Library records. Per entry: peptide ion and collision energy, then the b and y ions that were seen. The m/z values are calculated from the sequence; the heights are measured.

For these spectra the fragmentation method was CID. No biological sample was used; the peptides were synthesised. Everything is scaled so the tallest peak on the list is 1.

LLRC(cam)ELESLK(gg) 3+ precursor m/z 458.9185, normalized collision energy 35
<peaks>
631.332 / 1.000 (y9++)
501.258 / 0.443 (b8++)
574.790 / 0.402 (y8++)
557.800 / 0.340 (b9++)
461.272 / 0.258 (y3)
672.350 / 0.227 (b5)
590.314 / 0.206 (y4)
785.434 / 0.134 (b6)
703.398 / 0.103 (y5)
914.476 / 0.072 (b7)
1001.508 / 0.052 (b8)
187.624 / 0.041 (y2++)
383.277 / 0.041 (b3)
457.742 / 0.031 (b7++)
295.661 / 0.021 (y4++)
496.740 / 0.021 (y7++)
272.157 / 0.010 (b4++)
</peaks>

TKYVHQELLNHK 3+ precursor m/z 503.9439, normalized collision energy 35
<peaks>
640.841 / 1.000 (y10++)
492.282 / 0.330 (b4)
682.359 / 0.110 (b11++)
629.341 / 0.090 (b5)
230.150 / 0.080 (b2)
559.309 / 0.070 (y9++)
441.246 / 0.060 (y7++)
379.203 / 0.050 (b6++)
443.725 / 0.050 (b7++)
509.775 / 0.040 (y8++)
624.383 / 0.040 (y5)
704.888 / 0.040 (y11++)
753.425 / 0.040 (y6)
393.213 / 0.030 (b3)
315.174 / 0.020 (b5++)
398.215 / 0.020 (y3)
511.299 / 0.020 (y4)
556.809 / 0.020 (b9++)
613.830 / 0.020 (b10++)
881.484 / 0.020 (y7)
</peaks>

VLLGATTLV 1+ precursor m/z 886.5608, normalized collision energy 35
<peaks>
769.482 / 1.000 (b8)
656.398 / 0.430 (b7)
674.408 / 0.190 (y7)
555.350 / 0.110 (b6)
454.302 / 0.070 (b5)
561.324 / 0.050 (y6)
433.266 / 0.030 (y4)
504.303 / 0.020 (y5)
787.492 / 0.020 (y8)
</peaks>

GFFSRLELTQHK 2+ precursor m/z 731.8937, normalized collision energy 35
<peaks>
1179.616 / 1.000 (b10)
658.841 / 0.819 (b11++)
837.425 / 0.458 (b7)
950.509 / 0.403 (b8)
626.362 / 0.278 (y5)
1051.557 / 0.250 (b9)
1316.675 / 0.236 (b11)
513.278 / 0.194 (y4)
284.172 / 0.139 (y2)
595.299 / 0.125 (b5)
708.383 / 0.097 (b6)
629.849 / 0.083 (y10++)
868.489 / 0.083 (y7)
590.311 / 0.069 (b10++)
412.230 / 0.056 (y3)
526.282 / 0.056 (b9++)
703.383 / 0.056 (y11++)
755.405 / 0.042 (y6)
439.198 / 0.028 (b4)
512.799 / 0.028 (y8++)
556.315 / 0.028 (y9++)
1024.590 / 0.028 (y8)
475.758 / 0.014 (b8++)
1111.622 / 0.014 (y9)
</peaks>

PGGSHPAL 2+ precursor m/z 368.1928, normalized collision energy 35
<peaks>
302.646 / 1.000 (b7++)
436.194 / 0.750 (b5)
300.192 / 0.660 (y3)
291.156 / 0.570 (y6++)
638.326 / 0.180 (y7)
437.251 / 0.150 (y4)
267.127 / 0.130 (b6++)
581.304 / 0.080 (y6)
132.102 / 0.040 (y1)
203.139 / 0.040 (y2)
319.666 / 0.040 (y7++)
155.081 / 0.030 (b2)
533.247 / 0.030 (b6)
604.284 / 0.030 (b7)
299.135 / 0.020 (b4)
</peaks>

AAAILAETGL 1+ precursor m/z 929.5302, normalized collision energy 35
<peaks>
798.436 / 1.000 (b9)
741.414 / 0.940 (b8)
640.366 / 0.580 (b7)
511.324 / 0.230 (b6)
440.287 / 0.140 (b5)
603.335 / 0.120 (y6)
716.419 / 0.070 (y7)
787.456 / 0.060 (y8)
327.203 / 0.040 (b4)
490.251 / 0.040 (y5)
858.493 / 0.010 (y9)
</peaks>

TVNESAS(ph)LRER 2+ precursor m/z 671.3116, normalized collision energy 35
<peaks>
571.253 / 1.000 (y9++)
573.347 / 0.160 (y4)
460.263 / 0.130 (y3)
740.345 / 0.130 (y5)
514.232 / 0.120 (y8++)
519.734 / 0.100 (b9++)
898.414 / 0.100 (y7)
811.382 / 0.060 (y6)
584.256 / 0.050 (b10++)
304.162 / 0.040 (y2)
602.278 / 0.040 (b6)
620.788 / 0.040 (y10++)
1167.504 / 0.040 (b10)
201.123 / 0.030 (b2)
1038.462 / 0.030 (b9)
315.166 / 0.020 (b3)
444.209 / 0.020 (b4)
449.711 / 0.020 (y7++)
531.241 / 0.020 (b5)
1027.457 / 0.020 (y8)
1141.500 / 0.020 (y9)
370.676 / 0.010 (y5++)
</peaks>

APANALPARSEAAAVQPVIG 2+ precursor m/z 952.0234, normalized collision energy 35
<peaks>
914.507 / 1.000 (b19++)
1518.802 / 0.880 (b16)
1390.744 / 0.700 (b15)
857.965 / 0.630 (b18++)
759.905 / 0.510 (b16++)
385.245 / 0.270 (y4)
1291.675 / 0.250 (b14)
1365.749 / 0.230 (y14)
1220.638 / 0.220 (b13)
513.303 / 0.160 (y5)
695.875 / 0.140 (b15++)
646.341 / 0.110 (b14++)
808.431 / 0.110 (b17++)
1149.601 / 0.110 (b12)
1078.564 / 0.090 (b11)
610.823 / 0.070 (b13++)
612.372 / 0.070 (y6)
538.298 / 0.060 (b6)
683.409 / 0.040 (y7)
754.446 / 0.040 (y8)
862.489 / 0.040 (b9)
1478.833 / 0.030 (y15)
825.483 / 0.020 (y9)
916.505 / 0.020 (y19++)
354.177 / 0.010 (b4)
425.214 / 0.010 (b5)
539.786 / 0.010 (b11++)
575.304 / 0.010 (b12++)
1197.659 / 0.010 (y12)
</peaks>

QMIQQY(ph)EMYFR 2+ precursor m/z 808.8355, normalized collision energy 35
<peaks>
622.744 / 1.000 (y8++)
745.334 / 0.630 (y5)
988.363 / 0.570 (y6)
679.286 / 0.560 (y9++)
485.251 / 0.510 (y3)
1116.422 / 0.490 (y7)
322.187 / 0.400 (y2)
744.806 / 0.370 (y10++)
616.291 / 0.290 (y4)
373.190 / 0.130 (b3)
1357.565 / 0.120 (y9)
629.308 / 0.090 (b5)
260.106 / 0.070 (b2)
1442.552 / 0.070 (b10)
501.249 / 0.060 (b4)
1244.481 / 0.060 (y8)
558.715 / 0.050 (y7++)
1001.380 / 0.050 (b7)
1295.484 / 0.050 (b9)
1132.420 / 0.040 (b8)
872.337 / 0.020 (b6)
</peaks>

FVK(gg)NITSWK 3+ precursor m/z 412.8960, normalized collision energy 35
<peaks>
521.272 / 1.000 (y4)
358.708 / 0.500 (b5++)
495.772 / 0.460 (y7++)
420.224 / 0.370 (y3)
247.144 / 0.140 (b2)
261.140 / 0.130 (y4++)
603.325 / 0.100 (b4)
374.703 / 0.080 (y6++)
317.682 / 0.070 (y5++)
716.409 / 0.070 (b5)
302.166 / 0.050 (b4++)
489.282 / 0.040 (b3)
634.356 / 0.040 (y5)
333.192 / 0.030 (y2)
147.113 / 0.020 (y1)
245.145 / 0.020 (b3++)
545.306 / 0.020 (y8++)
545.788 / 0.020 (b8++)
452.748 / 0.010 (b7++)
</peaks>

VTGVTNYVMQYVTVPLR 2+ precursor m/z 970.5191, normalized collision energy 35
<peaks>
385.256 / 1.000 (y3)
1555.782 / 0.610 (b14)
585.372 / 0.410 (y5)
1205.671 / 0.270 (y10)
1106.603 / 0.260 (y9)
684.440 / 0.230 (y6)
1355.666 / 0.230 (b12)
484.324 / 0.190 (y4)
847.504 / 0.140 (y7)
1256.598 / 0.140 (b11)
834.436 / 0.120 (b8)
1456.714 / 0.090 (b13)
735.367 / 0.070 (b7)
1368.734 / 0.070 (y11)
920.985 / 0.050 (y16++)
1765.919 / 0.050 (b16)
870.461 / 0.040 (y15++)
1093.535 / 0.040 (b10)
1482.777 / 0.040 (y12)
1583.825 / 0.040 (y13)
741.892 / 0.020 (y12++)
841.950 / 0.020 (y14++)
1652.835 / 0.020 (b15)
1739.915 / 0.020 (y15)
</peaks>

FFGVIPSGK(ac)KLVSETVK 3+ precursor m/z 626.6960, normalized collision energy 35
<peaks>
792.472 / 1.000 (y15++)
657.885 / 0.460 (y12++)
714.427 / 0.360 (y13++)
564.318 / 0.130 (b5)
295.144 / 0.100 (b2)
451.234 / 0.070 (b4)
608.858 / 0.060 (b11++)
866.006 / 0.060 (y16++)
352.166 / 0.040 (b3)
763.961 / 0.040 (y14++)
662.372 / 0.030 (y6)
552.316 / 0.020 (b10++)
563.304 / 0.020 (y5)
775.456 / 0.020 (y7)
565.843 / 0.010 (y10++)
</peaks>

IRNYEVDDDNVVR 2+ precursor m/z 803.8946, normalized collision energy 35
<peaks>
890.437 / 1.000 (b7)
1120.491 / 0.960 (b9)
487.299 / 0.910 (y4)
717.353 / 0.870 (y6)
1005.464 / 0.810 (b8)
602.326 / 0.790 (y5)
931.448 / 0.300 (y8)
676.341 / 0.260 (b5)
1432.670 / 0.180 (b12)
1337.597 / 0.170 (y11)
832.380 / 0.150 (y7)
1060.491 / 0.110 (y9)
1223.554 / 0.110 (y10)
1333.602 / 0.100 (b11)
747.353 / 0.090 (y12++)
775.410 / 0.090 (b6)
1234.533 / 0.080 (b10)
667.305 / 0.070 (b11++)
384.235 / 0.050 (b3)
547.299 / 0.040 (b4)
373.256 / 0.030 (y3)
560.749 / 0.030 (b9++)
716.839 / 0.030 (b12++)
270.192 / 0.020 (b2)
274.187 / 0.020 (y2)
503.235 / 0.020 (b8++)
530.749 / 0.020 (y9++)
617.770 / 0.020 (b10++)
612.281 / 0.010 (y10++)
</peaks>